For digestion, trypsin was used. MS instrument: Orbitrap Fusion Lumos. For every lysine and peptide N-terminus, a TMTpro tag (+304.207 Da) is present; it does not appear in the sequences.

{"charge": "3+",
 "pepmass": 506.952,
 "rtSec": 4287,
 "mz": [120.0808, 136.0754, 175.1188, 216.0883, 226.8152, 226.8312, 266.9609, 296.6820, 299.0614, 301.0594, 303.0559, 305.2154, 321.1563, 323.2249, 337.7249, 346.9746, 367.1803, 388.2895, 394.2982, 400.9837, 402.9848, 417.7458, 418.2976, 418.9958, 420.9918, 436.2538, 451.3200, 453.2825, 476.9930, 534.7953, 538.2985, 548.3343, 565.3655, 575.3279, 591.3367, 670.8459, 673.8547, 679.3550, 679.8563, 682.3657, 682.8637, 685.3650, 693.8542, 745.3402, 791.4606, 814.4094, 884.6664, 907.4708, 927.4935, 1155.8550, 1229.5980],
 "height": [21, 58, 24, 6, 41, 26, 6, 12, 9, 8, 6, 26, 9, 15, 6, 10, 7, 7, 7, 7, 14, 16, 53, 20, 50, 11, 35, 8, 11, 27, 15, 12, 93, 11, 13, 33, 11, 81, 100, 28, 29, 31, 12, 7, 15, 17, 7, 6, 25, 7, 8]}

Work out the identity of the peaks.
  175.1188 y1 +R
  538.2985 y4 +SIY
  685.3650 y5 +F
  814.4094 y6 +E
  927.4935 y7 +L
  436.2538 b1 +M
  296.6820 b2^2 +R
  417.7458 b4^2 +LE
  534.7953 b6^2 +FS
  591.3367 b7^2 +I
  321.1563 y2-17
  575.3279 b2-17
  120.0808 immonium F
  136.0754 immonium Y
  305.2154 intact tag

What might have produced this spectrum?
MRLEFSIYR (firm, 99%)

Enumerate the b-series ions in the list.
b1, b2, b4, b6 and b7.